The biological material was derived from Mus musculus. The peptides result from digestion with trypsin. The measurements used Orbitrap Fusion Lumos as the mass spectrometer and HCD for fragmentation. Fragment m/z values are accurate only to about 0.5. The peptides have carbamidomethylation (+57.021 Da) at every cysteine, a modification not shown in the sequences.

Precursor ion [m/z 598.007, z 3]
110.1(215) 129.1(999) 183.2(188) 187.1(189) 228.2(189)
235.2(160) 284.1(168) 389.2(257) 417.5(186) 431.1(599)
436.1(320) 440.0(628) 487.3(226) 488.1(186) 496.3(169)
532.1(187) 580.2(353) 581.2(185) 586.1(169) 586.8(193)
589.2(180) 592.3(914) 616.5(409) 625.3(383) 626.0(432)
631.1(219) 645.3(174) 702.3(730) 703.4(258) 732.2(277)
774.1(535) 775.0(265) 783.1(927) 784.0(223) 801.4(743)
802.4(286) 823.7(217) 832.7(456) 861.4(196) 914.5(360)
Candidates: {"KVTTLPHTLVGNTSAPR": 0.99}
PTMs: none; Formula: C78H134N24O24; Monoisotopic mass: 1791.0003 Da; Bonds covered: 8 of 16; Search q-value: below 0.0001; Neutral mass: 1790.999 Da
Peak annotations: 645.3: y6 | 702.3: y7 | 801.4: y8 | 914.5: y9 | 625.3: y12++ | 417.5: y12+++ | 783.1: y15++ | 832.7: y16++ | 228.2: b2 | 389.2: b7++ | 440.0: b8++ | 496.3: b9++ | 823.7: y16-H2O++ | 487.3: b9-H2O++ | 592.3: prec-H2O+++ | 110.1: immonium H | 703.4: y7 M+1 | 802.4: y8 M+1